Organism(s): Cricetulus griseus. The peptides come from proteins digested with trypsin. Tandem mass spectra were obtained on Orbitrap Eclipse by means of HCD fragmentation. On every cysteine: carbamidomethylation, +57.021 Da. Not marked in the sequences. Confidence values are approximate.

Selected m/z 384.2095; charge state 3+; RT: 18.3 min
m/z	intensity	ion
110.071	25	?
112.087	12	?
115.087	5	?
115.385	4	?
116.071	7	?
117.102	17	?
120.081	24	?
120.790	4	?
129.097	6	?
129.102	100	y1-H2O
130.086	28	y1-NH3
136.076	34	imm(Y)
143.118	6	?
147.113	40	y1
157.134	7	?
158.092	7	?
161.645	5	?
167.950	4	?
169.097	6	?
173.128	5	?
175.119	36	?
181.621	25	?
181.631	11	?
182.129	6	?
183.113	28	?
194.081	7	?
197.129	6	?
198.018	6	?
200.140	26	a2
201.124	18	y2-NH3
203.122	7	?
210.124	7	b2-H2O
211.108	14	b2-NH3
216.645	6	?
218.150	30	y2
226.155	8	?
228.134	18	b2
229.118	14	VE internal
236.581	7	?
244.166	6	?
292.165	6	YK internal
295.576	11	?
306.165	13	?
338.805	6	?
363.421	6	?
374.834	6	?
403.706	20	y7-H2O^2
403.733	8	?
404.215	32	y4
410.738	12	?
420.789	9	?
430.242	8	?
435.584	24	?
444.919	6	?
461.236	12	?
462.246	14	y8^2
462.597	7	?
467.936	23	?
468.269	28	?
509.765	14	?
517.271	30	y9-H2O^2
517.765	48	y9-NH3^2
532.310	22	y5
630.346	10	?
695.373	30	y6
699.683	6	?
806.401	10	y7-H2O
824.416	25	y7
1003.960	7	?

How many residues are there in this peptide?
It contains 10 residues.

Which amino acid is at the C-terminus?
It is lysine (K).

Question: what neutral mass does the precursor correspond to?
Applying (m/z − 1.00728) × 3 yields 1149.607 Da.

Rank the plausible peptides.
VQVEYKGEAK
Match probability: 99%

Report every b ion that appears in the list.
b2.